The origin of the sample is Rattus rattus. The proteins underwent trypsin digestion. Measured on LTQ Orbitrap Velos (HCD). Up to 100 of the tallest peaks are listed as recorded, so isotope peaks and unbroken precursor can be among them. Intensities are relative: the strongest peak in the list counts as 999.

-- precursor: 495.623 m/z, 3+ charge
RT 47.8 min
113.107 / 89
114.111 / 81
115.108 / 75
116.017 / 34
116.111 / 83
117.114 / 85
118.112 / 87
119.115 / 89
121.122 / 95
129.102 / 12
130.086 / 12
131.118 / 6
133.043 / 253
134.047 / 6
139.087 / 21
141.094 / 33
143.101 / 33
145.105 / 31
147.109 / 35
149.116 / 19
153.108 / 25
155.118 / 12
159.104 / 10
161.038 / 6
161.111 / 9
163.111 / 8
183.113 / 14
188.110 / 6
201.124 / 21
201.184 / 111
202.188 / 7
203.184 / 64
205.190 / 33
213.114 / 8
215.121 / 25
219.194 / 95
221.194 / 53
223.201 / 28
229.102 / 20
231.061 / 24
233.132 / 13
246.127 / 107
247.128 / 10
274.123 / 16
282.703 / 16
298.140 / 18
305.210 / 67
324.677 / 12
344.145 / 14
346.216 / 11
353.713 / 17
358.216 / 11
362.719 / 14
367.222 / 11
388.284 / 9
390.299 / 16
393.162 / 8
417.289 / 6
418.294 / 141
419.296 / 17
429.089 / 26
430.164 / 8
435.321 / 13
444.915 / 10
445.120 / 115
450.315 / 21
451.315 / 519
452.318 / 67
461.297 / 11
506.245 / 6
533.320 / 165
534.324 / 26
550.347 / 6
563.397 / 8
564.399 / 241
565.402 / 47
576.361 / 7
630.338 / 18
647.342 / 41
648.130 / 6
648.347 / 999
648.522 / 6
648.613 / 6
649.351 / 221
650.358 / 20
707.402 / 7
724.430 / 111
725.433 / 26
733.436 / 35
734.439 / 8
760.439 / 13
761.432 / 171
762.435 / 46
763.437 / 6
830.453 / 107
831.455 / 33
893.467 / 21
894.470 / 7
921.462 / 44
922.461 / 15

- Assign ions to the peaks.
  y1 +K[iTRAQ8plex] (451.315); y2 +L (564.399); y2^2+ (282.703); y3 +C[Carbamidomethyl] (724.430); y3^2+ (362.719); b1 +[iTRAQ8plex]-L (418.294); b2 +D (533.320); b3 +D (648.347); b4 +I (761.432); b5 +C[Carbamidomethyl] (921.462); y3-17 (707.402); b3-18 (630.338); a1 (390.299); a4 (733.436); a5 (893.467); internal DD (231.061); internal IC[Carbamidomethyl]-28 (246.127); internal IC[Carbamidomethyl] (274.123); internal DDI (344.145); Imm-C(cam) (133.043); whole tag (305.210); reporter ion (113.107); reporter ion (114.111); reporter ion (115.108); reporter ion (116.111); reporter ion (117.114); reporter ion (118.112); reporter ion (119.115); reporter ion (121.122); Imm-C(cam) isotope (134.047); internal IC[Carbamidomethyl]-28 isotope (247.128); b1 isotope (419.296); y1 isotope (452.318); b2 isotope (534.324); y2 isotope (565.402); b3 isotope (649.351); b3 2nd isotope (650.358); y3 isotope (725.433); a4 isotope (734.439); b4 isotope (762.435); b4 2nd isotope (763.437); a5 isotope (894.470); b5 isotope (922.461)

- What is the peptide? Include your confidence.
  [iTRAQ8plex]-LDDIC[Carbamidomethyl]LK[iTRAQ8plex]
How sure: very strong, 99%

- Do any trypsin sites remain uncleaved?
  Zero.

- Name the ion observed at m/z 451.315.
  m/z 451.315: y1, the last residue (K), charge 1+.